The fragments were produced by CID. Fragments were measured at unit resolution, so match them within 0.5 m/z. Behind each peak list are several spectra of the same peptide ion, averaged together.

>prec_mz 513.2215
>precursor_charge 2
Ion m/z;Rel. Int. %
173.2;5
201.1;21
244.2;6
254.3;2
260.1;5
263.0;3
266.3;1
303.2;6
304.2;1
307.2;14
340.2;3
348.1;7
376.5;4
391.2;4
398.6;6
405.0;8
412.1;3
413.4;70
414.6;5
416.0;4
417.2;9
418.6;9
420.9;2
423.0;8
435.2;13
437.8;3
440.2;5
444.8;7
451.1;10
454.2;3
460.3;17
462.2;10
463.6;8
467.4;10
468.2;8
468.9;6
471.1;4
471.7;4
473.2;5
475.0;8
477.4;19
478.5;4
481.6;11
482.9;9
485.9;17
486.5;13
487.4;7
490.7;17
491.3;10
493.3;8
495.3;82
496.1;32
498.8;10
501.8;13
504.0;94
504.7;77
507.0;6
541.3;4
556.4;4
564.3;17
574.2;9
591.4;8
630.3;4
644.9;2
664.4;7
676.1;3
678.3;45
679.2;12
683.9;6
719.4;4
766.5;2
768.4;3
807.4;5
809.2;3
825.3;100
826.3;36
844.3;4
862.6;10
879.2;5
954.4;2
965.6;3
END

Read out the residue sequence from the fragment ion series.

Charge 2+ and m/z 513.2215 put the neutral mass of the precursor at 1024.428 Da.

From the C-terminus, the y series, with water plus one proton (19.018) as its origin:
y? 307.2: +288.2 = a stretch that the mass alone does not identify
y? 435.2: +128.0 = K/Q
y? 564.3: +129.1 = E
y? 678.3: +114.0 = N
y? 825.3: +147.0 = F
y? 954.4: +129.1 = E
From the final y ion to the full peptide (MH+): 71.0 = A

b ions, from the N-terminus, starting at a proton (1.007):
b2 201.1: +200.1 = maybe A + E, or C + P, or L/I + S, or T + V; order not shown
b3 348.1: +147.0 = F
b4 462.2: +114.1 = N
b5 591.4: +129.2 = E
b6 719.4: +128.0 = K/Q
From the last b ion up to MH+ less water: 288.0 = a stretch that the mass alone does not identify

From these steps alone: AEFNE(K/Q)[288.2].

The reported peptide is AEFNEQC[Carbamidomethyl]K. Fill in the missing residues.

288.2 = C[Carbamidomethyl]K (calculated 288.126)
Total: 1024.428 Da calculated, 1024.428 Da from the precursor.

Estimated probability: 99%
Peak identities: 173.2 a2+, 201.1 b2+, 307.2 y2+, 348.1 b3+, 413.4 y6++, 417.2 y3-H2O+, 435.2 y3+, 462.2 b4+, 504.0 precursor-H2O++, 564.3 y4+, 574.2 b5-NH3+, 591.4 b5+, 678.3 y5+, 679.2 y5+ isotope, 719.4 b6+, 807.4 y6-H2O+, 825.3 y6+, 826.3 y6+ isotope, 954.4 y7+